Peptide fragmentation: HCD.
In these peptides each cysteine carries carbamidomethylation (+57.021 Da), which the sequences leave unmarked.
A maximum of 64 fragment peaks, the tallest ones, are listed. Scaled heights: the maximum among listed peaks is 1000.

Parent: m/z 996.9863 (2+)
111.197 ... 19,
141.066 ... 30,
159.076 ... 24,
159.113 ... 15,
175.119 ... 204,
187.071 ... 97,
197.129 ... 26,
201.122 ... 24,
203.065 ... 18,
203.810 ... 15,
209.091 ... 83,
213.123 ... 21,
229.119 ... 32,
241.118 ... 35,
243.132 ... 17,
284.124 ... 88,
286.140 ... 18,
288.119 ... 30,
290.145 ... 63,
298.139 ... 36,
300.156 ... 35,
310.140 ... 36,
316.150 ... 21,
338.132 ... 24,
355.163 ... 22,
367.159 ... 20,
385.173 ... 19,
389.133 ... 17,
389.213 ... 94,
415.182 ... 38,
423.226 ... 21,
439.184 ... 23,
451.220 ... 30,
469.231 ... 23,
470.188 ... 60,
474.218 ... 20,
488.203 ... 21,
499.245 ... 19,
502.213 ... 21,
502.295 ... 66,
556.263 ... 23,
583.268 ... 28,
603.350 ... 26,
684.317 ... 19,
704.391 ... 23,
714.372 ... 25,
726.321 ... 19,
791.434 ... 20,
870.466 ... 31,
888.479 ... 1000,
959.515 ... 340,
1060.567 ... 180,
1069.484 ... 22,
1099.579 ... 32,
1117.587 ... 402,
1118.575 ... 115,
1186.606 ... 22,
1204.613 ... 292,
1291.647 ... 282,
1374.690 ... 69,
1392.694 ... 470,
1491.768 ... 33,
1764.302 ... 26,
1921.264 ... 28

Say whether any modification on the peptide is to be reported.
None to report.

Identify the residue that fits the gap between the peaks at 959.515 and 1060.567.
The gap comes to 101.052. The residue that fits is threonine (T), residue mass 101.048.

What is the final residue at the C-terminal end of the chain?
R = arginine.

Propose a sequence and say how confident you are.
GEIDSVTSSGTAPSTTLVDR
Reliability: almost certain

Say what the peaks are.
- 159.076: a2
- 175.119: y1
- 187.071: b2
- 201.122: internal VT
- 203.065: internal DS
- 229.119: internal ID
- 243.132: internal EI
- 286.140: internal PST
- 290.145: y2
- 298.139: internal IDS-H2O
- 300.156: b3
- 316.150: internal IDS
- 389.213: y3
- 415.182: b4
- 474.218: a5
- 502.213: b5
- 502.295: y4
- 583.268: b6-H2O
- 603.350: y5
- 684.317: b7-H2O
- 704.391: y6
- 791.434: y7
- 870.466: y8-H2O
- 888.479: y8
- 959.515: y9
- 1060.567: y10
- 1099.579: y11-H2O
- 1117.587: y11
- 1186.606: y12-H2O
- 1204.613: y12
- 1291.647: y13
- 1374.690: y14-H2O
- 1392.694: y14
- 1491.768: y15

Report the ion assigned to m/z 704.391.
mz=704.391; ion=y6; description=the last 6 residues (TTLVDR), charge 1+

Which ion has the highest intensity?
m/z 888.479 is due to y8, that is, the last 8 residues (PSTTLVDR), charge 1+.

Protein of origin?
Cep170-like protein (CEP170P1, Q96L14), residues 47 to 66.

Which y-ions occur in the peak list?
y1, y2, y3, y4, y5, y6, y7, y8, y9, y10, y11, y12, y13, y14 and y15.